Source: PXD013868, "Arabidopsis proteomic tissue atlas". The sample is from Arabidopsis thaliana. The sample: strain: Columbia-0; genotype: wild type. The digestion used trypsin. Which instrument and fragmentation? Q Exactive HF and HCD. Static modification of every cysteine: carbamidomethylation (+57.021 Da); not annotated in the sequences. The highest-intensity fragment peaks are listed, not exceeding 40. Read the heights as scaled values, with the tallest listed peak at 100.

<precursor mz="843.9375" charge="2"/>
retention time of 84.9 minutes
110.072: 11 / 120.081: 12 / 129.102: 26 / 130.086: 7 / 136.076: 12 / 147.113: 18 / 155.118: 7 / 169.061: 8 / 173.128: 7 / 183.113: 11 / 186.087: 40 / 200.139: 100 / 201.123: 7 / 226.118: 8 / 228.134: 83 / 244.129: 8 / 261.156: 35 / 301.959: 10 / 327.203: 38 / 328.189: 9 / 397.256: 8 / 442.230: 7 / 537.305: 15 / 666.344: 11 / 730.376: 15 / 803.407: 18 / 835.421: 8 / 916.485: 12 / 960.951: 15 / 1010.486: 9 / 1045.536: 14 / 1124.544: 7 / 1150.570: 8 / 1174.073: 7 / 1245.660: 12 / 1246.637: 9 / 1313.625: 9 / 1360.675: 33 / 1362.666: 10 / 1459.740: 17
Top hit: NLVDSLELHEYINK, 99%
Modifications: none
Calculated mass: 1685.8625 Da
Observed mass: 1685.860 Da
Residues the ladder does not order: N1-L2, S5-L6
Interpreted peaks: [(110.072, "immonium H"), (129.102, "y1-H2O"), (130.086, "y1-NH3"), (136.076, "immonium Y"), (147.113, "y1"), (173.128, "internal SL-CO"), (183.113, "internal SL-H2O"), (200.139, "a2"), (201.123, "internal SL"), (228.134, "b2"), (244.129, "y2-NH3"), (261.156, "y2"), (327.203, "b3"), (328.189, "internal LVD"), (442.230, "b4"), (537.305, "y4"), (666.344, "y5"), (730.376, "y12++"), (803.407, "y6"), (835.421, "precursor-NH3++"), (916.485, "y7"), (1045.536, "y8"), (1150.570, "b10"), (1245.660, "y10"), (1313.625, "b11"), (1360.675, "y11"), (1459.740, "y12")]